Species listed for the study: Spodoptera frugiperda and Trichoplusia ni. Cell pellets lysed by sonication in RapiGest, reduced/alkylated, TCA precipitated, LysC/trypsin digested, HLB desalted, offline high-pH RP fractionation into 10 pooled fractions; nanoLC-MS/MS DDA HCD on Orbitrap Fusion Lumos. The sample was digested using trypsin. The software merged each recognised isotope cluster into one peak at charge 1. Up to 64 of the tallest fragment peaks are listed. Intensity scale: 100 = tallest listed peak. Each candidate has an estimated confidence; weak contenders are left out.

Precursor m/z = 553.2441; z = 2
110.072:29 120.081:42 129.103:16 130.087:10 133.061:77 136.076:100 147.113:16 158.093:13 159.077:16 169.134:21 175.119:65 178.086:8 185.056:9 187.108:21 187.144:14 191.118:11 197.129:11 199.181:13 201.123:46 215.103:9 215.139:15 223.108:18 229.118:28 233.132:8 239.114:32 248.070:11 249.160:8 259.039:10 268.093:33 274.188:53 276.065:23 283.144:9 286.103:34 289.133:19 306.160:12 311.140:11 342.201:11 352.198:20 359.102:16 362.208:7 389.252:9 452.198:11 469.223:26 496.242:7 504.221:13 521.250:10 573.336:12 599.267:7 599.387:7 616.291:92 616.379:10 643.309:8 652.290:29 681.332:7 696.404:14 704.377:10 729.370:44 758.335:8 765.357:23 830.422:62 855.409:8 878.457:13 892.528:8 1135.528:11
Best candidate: DC[Carbamidomethyl]TIFYMR 0.99
Modifications: carbamidomethylation on C2; Formula: C48H72N12O14S2; Mass error: +0.4 ppm; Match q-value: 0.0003; Neutral mass: 1104.474 Da; Order not fixed by the main ion series: D1-C2
Assignments:
m/z 120.081: immonium F
m/z 136.076: immonium Y
m/z 158.093: y1-NH3
m/z 175.119: y1
m/z 248.070: a2
m/z 276.065: b2
m/z 289.133: y2-NH3
m/z 306.160: y2
m/z 359.102: b3-H2O
m/z 362.208: TIF internal
m/z 452.198: y3-NH3
m/z 469.223: y3
m/z 599.267: y4-NH3
m/z 616.291: y4
m/z 729.370: y5
m/z 830.422: y6